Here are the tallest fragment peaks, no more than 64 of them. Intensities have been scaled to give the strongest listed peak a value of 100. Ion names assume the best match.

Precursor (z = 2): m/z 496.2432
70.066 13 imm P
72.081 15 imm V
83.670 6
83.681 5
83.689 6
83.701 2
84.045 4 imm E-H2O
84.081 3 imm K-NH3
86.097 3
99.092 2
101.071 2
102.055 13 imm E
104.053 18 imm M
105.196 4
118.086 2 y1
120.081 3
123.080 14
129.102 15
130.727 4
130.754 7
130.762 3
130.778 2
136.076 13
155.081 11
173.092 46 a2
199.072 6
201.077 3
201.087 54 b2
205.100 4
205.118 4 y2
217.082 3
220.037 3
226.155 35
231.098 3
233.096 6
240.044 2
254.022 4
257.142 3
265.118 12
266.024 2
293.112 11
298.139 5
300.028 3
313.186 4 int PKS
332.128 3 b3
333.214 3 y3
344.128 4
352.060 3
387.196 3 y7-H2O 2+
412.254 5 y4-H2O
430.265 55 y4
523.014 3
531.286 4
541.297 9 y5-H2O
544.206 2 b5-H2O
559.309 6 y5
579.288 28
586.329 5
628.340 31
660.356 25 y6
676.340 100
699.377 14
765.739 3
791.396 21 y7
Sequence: AEMTEPKSV
Reliability: very high, 99%
Competing matches: -
Theoretical neutral mass: 990.4692 Da
Matched intensity: 43%
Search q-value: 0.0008
Organism: Homo sapiens
Neutral mass: 990.472 Da
Residues whose order the peaks leave open: A1-E2

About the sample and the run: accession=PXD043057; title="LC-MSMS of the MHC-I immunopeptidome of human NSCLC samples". Origin (species): Homo sapiens. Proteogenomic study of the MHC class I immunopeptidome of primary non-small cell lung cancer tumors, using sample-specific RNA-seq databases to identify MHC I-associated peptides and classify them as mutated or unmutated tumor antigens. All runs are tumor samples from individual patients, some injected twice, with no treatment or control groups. Sample conditions: material: lung tumor tissue; clinical group: non-small cell lung carcinoma; extract: MHC class I immunoprecipitation (W6/32), eluted peptides. No protease digestion was performed before the peptides were measured. Which instrument? orbitrap.